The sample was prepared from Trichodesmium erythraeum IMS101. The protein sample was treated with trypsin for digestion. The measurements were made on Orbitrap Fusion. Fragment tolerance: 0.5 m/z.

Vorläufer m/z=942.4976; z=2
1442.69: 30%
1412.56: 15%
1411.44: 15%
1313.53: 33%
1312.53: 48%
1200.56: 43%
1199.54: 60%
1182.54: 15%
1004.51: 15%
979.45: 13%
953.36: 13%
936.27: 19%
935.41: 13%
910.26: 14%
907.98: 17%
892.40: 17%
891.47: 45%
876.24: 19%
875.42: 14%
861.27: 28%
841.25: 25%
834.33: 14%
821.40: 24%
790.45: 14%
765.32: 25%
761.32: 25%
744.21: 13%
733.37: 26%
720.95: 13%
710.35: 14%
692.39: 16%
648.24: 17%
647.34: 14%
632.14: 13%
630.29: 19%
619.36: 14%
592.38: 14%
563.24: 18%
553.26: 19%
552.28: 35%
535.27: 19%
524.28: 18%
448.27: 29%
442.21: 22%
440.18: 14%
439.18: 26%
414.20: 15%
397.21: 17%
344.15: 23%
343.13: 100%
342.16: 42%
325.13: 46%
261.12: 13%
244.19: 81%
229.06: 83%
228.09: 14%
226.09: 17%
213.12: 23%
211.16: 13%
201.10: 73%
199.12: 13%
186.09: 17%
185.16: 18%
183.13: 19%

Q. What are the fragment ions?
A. y2 = 244.19, y5 = 619.36, y7 = 733.37, y8 = 834.33, y9 = 891.47, y10 = 1004.51, y14 = 1442.69, b2 = 229.06, b3 = 343.13, b4 = 442.21, b14 = 1412.56, y2-18 = 226.09, y3-17 = 342.16, b2-18 = 211.16, b3-18 = 325.13, a2 = 201.10, a4 = 414.20, y9+i = 892.40

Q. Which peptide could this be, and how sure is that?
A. DLNVPLNNLGTGGFIDPK
Confidence in the match: 0.99

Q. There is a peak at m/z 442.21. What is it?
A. At m/z 442.21: b4, corresponding to the first 4 residues (DLNV), charge 1+.

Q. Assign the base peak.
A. The ion b3 gives the peak at m/z 343.13; it corresponds to the first 3 residues (DLN), charge 1+.

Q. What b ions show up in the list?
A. b2, b3, b4 and b14.

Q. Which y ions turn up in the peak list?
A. y2, y5, y7, y8, y9, y10 and y14.